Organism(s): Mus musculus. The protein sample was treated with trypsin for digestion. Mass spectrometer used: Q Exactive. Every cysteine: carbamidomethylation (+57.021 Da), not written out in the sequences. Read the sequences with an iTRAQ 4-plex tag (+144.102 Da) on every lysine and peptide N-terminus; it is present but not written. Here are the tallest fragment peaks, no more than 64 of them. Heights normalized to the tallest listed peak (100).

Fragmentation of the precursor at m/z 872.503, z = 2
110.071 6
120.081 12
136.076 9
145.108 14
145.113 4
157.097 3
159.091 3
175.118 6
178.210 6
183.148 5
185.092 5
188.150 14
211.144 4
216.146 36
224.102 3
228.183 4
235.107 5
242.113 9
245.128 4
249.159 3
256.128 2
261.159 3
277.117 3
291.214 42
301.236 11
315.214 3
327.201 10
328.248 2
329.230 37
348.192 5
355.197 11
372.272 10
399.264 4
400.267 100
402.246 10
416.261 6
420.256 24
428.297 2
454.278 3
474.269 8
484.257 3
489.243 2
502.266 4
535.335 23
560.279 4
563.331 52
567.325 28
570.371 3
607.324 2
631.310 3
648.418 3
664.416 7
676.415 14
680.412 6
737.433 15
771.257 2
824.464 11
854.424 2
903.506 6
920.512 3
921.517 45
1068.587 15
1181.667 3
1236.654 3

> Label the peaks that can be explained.
* 120.081 = immonium F
* 136.076 = immonium Y
* 145.108 = cleaved tag
* 157.097 = internal PS-CO
* 185.092 = internal PS
* 188.150 = a1
* 216.146 = b1
* 224.102 = internal PSG-H2O
* 235.107 = internal AY
* 242.113 = internal PSG
* 245.128 = internal FP
* 261.159 = internal LF
* 277.117 = internal FE
* 291.214 = y1
* 301.236 = a2
* 329.230 = b2
* 348.192 = internal IAY
* 355.197 = internal PSGL
* 372.272 = a3
* 400.267 = b3
* 402.246 = y2-H2O
* 420.256 = y2
* 502.266 = internal PSGLF
* 535.335 = a4
* 563.331 = b4
* 567.325 = y3
* 631.310 = internal PSGLFE
* 648.418 = a5
* 676.415 = b5
* 680.412 = y4
* 737.433 = y5
* 824.464 = y6
* 903.506 = y7-H2O
* 921.517 = y7
* 1068.587 = y8
* 1181.667 = y9

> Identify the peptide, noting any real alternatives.
#1 AIAYLFPSGLFEK (0.99)

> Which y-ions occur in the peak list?
y1, y2, y3, y4, y5, y6, y7, y8 and y9.